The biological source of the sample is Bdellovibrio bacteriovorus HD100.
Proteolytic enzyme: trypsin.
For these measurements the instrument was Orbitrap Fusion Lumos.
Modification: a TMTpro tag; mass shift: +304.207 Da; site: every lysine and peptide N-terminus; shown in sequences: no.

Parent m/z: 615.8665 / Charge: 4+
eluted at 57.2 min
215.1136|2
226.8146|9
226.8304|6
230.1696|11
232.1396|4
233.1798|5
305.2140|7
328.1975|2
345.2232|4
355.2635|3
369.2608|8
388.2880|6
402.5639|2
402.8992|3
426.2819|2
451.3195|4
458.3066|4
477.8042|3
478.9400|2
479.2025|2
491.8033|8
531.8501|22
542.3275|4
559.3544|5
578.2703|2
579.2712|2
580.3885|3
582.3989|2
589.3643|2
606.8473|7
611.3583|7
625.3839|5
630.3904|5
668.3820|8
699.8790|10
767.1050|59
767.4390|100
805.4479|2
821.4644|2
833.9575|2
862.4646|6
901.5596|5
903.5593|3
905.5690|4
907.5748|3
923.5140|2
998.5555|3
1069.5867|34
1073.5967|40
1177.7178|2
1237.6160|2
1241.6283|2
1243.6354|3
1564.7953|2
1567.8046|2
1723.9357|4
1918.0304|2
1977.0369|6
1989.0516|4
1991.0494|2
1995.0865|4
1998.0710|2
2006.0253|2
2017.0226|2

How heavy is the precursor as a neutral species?
The value is 2459.437 Da, the product of (m/z − 1.00728) and 4.

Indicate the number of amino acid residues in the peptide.
15 residues long.

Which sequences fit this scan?
KGGMTEADKATLLGR (99%)

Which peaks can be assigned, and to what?
531.85 -> y7(2+), 699.88 -> b8(2+), 491.80 -> b4(2+), 369.26 -> b1(2+), 668.38 -> b11(3+), 611.36 -> parent-18(4+), 606.85 -> b6(2+), 305.21 -> intact tag, 862.46 -> y14(2+), 630.39 -> y6, 559.35 -> y5, 542.33 -> b5(2+), 458.31 -> y4, 345.22 -> y3, 232.14 -> y2, 1723.94 -> y14, 426.28 -> b3(2+), 805.45 -> y12(2+), 589.36 -> y8(2+), 833.96 -> y13(2+), 215.11 -> y2-17, 328.20 -> y3-17, 1177.72 -> y8

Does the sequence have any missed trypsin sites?
2 missed: after K1 and K9.

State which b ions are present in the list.
b1, b3, b4, b5, b6, b8 and b11.